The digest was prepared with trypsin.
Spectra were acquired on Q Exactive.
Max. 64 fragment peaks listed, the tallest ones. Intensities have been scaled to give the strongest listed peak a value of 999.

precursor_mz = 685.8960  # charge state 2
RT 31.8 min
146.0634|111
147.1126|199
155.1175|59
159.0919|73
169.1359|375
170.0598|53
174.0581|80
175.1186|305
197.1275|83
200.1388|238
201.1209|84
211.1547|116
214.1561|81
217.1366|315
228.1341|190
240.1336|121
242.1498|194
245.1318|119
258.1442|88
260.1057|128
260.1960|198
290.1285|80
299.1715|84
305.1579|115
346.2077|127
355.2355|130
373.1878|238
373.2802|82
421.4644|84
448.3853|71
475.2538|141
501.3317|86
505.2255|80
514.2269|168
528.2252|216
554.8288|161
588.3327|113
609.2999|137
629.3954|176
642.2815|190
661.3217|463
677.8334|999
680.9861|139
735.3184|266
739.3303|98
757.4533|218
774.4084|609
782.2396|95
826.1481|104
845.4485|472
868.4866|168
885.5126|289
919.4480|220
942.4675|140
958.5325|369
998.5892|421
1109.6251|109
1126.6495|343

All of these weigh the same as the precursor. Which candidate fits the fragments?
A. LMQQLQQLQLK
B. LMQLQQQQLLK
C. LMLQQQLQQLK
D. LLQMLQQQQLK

B, sequence LMQLQQQQLLK.

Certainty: 99%
Marked peaks: y1+ (147.1126); a2+ (217.1366); b2+ (245.1318); y2+ (260.1960); int(QLL) (355.2355); b3+ (373.1878); y3+ (373.2802); y4+ (501.3317); y5+ (629.3954); y6+ (757.4533); y7-NH3+ (868.4866); y7+ (885.5126); y8+ (998.5892); y9-NH3+ (1109.6251); y9+ (1126.6495)